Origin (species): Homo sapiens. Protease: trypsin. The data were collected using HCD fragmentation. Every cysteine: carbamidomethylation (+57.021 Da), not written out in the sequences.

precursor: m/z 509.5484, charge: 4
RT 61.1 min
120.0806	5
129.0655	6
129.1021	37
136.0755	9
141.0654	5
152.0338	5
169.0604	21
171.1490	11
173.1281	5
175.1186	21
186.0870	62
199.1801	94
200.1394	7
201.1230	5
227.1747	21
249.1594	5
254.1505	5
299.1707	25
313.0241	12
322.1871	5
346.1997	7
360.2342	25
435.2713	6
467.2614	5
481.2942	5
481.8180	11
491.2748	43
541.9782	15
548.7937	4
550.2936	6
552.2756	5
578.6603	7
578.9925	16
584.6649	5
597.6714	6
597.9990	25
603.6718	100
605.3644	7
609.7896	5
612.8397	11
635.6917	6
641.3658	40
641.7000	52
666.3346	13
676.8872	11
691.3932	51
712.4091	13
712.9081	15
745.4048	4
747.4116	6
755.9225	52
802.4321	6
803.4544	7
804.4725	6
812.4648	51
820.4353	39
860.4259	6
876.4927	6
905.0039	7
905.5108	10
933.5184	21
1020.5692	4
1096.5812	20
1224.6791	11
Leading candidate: LLGQLSAKKYLESLMGKR (99%)
Mods: none; Calculated monoisotopic mass: 2034.1660 Da; Explained intensity: 77%; Cleavages seen: 15 of 17; Source protein: VIP peptides (VIP, P01282); Protein positions: 93-110; Organism: Homo sapiens; Residues whose order the peaks leave open: S13-L14, G16-K17
Peak assignments: 175.1186 [y1] | 360.2342 [y3] | 491.2748 [y4] | 691.3932 [y6] | 346.1997 [y6^2] | 820.4353 [y7] | 933.5184 [y8] | 467.2614 [y8^2] | 1096.5812 [y9] | 548.7937 [y9^2] | 1224.6791 [y10] | 612.8397 [y10^2] | 676.8872 [y11^2] | 712.4091 [y12^2] | 755.9225 [y13^2] | 812.4648 [y14^2] | 541.9782 [y14^3] | 876.4927 [y15^2] | 584.6649 [y15^3] | 905.0039 [y16^2] | 603.6718 [y16^3] | 641.3658 [y17^3] | 227.1747 [b2] | 747.4116 [y13-NH3^2] | 803.4544 [y14-H2O^2] | 199.1801 [a2] | 173.1281 [int. LS-CO] | 186.0870 [int. GQ] | 200.1394 [int. AK] | 201.1230 [int. LS] | 299.1707 [int. LGQ] | 136.0755 [imm(Y)] | 641.7000 [y17^3 13C] | 712.9081 [y12^2 13C] | 905.5108 [y16^2 13C]